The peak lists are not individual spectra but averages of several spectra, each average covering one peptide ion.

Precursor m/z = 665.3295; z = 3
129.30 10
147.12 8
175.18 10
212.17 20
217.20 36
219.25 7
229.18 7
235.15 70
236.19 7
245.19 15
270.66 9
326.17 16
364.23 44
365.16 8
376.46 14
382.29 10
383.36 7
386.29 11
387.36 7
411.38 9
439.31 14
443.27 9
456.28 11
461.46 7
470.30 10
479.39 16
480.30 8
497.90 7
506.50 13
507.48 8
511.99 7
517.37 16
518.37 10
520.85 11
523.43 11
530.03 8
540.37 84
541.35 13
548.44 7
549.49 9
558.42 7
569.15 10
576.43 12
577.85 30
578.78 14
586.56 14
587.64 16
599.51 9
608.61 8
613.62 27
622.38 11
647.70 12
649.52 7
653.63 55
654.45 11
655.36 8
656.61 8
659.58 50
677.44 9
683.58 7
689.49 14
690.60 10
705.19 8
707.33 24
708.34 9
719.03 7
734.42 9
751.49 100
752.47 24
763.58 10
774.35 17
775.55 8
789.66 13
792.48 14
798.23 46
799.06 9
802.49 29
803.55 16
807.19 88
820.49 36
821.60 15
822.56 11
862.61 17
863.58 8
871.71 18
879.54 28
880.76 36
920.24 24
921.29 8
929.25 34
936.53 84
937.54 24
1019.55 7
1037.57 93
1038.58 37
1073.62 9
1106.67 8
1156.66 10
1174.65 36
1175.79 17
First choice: HPFPNNLHTGGAPNPGPGGR
Posterior probability: 99%
Chemical formula: C87H128N30O25 | Monoisotopic mass: 1992.9667 Da | Intensity explained: 63%
Fragment annotation: {"175.18": "y1", "217.20": "b2-H2O", "235.15": "b2", "364.23": "b3-H2O", "365.16": "b3-H2O M+1", "376.46": "y8++", "382.29": "b3", "386.29": "y4", "443.27": "y5", "479.39": "b4 or b8++", "530.03": "b9++", "540.37": "y6", "541.35": "y6 M+1", "549.49": "b10-H2O++", "558.42": "b10++", "577.85": "b11-H2O++", "622.38": "b12++", "659.58": "precursor-H2O+++", "707.33": "b6", "708.34": "b6 M+1", "719.03": "b14-H2O++", "734.42": "y8-NH3", "751.49": "y8", "752.47": "y8 M+1", "792.48": "a7", "802.49": "b7-H2O", "803.55": "b7-H2O M+1", "807.19": "y17++", "820.49": "b7", "821.60": "b7 M+1", "879.54": "y10", "880.76": "y18++", "929.25": "y19++", "936.53": "y11", "937.54": "y11 M+1", "1019.55": "y12-H2O", "1037.57": "y12", "1038.58": "y12 M+1", "1156.66": "y13-H2O", "1174.65": "y13", "1175.79": "y13 M+1"}

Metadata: The sample originates from Zea mays. Peptides were fragmented with HCD. Fragments were measured at unit resolution, so match them within 0.5 m/z.